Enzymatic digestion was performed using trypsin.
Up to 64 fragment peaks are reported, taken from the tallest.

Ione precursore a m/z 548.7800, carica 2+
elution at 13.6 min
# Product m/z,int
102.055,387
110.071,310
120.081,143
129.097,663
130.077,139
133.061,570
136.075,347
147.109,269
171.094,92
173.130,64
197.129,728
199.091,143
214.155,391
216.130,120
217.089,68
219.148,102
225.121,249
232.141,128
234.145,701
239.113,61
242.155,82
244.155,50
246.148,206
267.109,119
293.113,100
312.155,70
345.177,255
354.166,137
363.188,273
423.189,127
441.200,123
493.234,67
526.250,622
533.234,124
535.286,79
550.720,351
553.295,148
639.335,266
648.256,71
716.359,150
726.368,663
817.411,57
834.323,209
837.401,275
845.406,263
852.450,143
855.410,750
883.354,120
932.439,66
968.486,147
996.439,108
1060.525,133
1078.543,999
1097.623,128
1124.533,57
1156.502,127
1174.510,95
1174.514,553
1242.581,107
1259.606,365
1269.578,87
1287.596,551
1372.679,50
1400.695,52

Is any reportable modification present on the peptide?
No.

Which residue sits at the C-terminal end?
It is lysine (K).

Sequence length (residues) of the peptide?
Its length is 9 residues.

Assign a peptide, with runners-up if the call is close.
{"QLESLYESK": 0.99}

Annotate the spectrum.
234.145	y2
363.188	y3
526.250	y4
639.335	y5
726.368	y6
855.410	y7
968.486	y8
345.177	y3-H2O
837.401	y7-H2O
225.121	b2-NH3
354.166	b3-NH3
441.200	b4-NH3
553.295	b5-H2O
716.359	b6-H2O
845.406	b7-H2O
932.439	b8-H2O
214.155	a2
493.234	int. ESLY
102.055	immonium E
136.075	immonium Y

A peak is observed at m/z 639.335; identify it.
m/z 639.335: y5, the last 5 residues (LYESK), charge 1+.

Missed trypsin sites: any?
No site was missed.